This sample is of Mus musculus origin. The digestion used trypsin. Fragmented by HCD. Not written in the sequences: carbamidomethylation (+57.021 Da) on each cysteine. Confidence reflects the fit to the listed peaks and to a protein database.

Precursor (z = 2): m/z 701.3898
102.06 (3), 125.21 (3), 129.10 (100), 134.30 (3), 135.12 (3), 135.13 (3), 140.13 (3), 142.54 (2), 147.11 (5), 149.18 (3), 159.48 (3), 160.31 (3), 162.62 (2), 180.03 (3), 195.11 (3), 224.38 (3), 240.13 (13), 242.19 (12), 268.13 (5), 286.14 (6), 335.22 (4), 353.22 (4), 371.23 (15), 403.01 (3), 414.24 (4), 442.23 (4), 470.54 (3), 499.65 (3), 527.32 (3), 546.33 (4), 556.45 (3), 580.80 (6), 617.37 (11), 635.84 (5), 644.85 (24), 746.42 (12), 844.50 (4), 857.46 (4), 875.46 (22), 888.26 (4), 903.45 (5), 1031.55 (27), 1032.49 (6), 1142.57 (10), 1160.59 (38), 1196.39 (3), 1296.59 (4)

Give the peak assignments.
- 147.11: y1 +K
- 546.33: y5
- 617.37: y6 +A
- 746.42: y7 +E
- 875.46: y8 +E
- 1031.55: y10 +GV
- 1160.59: y11 +E
- 580.80: y11++
- 644.85: y12++ +K
- 242.19: b2 +IK
- 371.23: b3 +E
- 527.32: b5 +GV
- 129.10: y1-H2O
- 857.46: y8-H2O
- 1142.57: y11-H2O
- 635.84: y12-H2O++
- 353.22: b3-H2O
- 268.13: internal EGV-H2O
- 286.14: internal EGV
- 414.24: internal KEGV
- 102.06: E immonium

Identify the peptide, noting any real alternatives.
* IKEGVEEAARTAK, 99%

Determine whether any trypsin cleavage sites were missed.
2 (after K2 and R10).

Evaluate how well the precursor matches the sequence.
The computed m/z is 701.3884; the error is therefore +1.9 ppm.